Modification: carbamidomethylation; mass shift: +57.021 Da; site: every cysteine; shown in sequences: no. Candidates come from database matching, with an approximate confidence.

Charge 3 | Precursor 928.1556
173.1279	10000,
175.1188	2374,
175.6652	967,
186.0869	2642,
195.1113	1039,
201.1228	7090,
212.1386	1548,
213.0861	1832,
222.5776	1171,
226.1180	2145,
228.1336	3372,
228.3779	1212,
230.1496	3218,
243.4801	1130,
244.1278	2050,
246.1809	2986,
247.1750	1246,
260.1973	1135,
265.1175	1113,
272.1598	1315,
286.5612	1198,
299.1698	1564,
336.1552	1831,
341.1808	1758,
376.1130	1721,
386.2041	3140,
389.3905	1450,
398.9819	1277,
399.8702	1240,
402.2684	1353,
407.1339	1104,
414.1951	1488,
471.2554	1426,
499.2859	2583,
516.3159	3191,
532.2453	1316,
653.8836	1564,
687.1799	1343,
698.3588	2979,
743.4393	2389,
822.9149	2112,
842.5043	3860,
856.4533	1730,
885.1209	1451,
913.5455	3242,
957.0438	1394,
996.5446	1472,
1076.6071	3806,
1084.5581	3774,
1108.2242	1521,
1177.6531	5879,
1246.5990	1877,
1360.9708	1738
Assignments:
246.1809	y2 +VK
173.1279	y3^2 +V
402.2684	y4 +G
516.3159	y5 +N
743.4393	y7 +QV
842.5043	y8 +V
913.5455	y9 +A
1076.6071	y10 +Y
1177.6531	y11 +T
201.1228	b2 +SL
272.1598	b3 +A
386.2041	b4 +N
499.2859	b5 +I
856.4533	b8 +DKN
1084.5581	b10 +LD
186.0869	internal AN
212.1386	internal TK-18
228.1336	internal NI
230.1496	internal TK
244.1278	internal DK
265.1175	internal TY
299.1698	internal LAN
336.1552	internal TYA
414.1951	internal ANID
471.2554	internal NIDK
Possible identities:
#1 SLANIDKNLDYETKTYAVQVNGVVK [99%]
Modifications: none
Chemical formula: C123H200N32O41
Mass error: -3.6 ppm
Explained intensity: 64%
Bond coverage: 15 of 24
Protein: Uncharacterized protein (Fjoh_4774, A5FAJ4)
Protein positions: 164-188
Taxon: Flavobacterium johnsoniae
Residues whose order the peaks leave open: S1-L2, D6-N8, L9-D10, Y11-K14, Q19-V20, V24-K25

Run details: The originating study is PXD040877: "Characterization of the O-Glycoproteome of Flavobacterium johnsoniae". Sample species: Flavobacterium johnsoniae UW101. Digestion protease: trypsin. What were the spectra measured on? Orbitrap Fusion Lumos.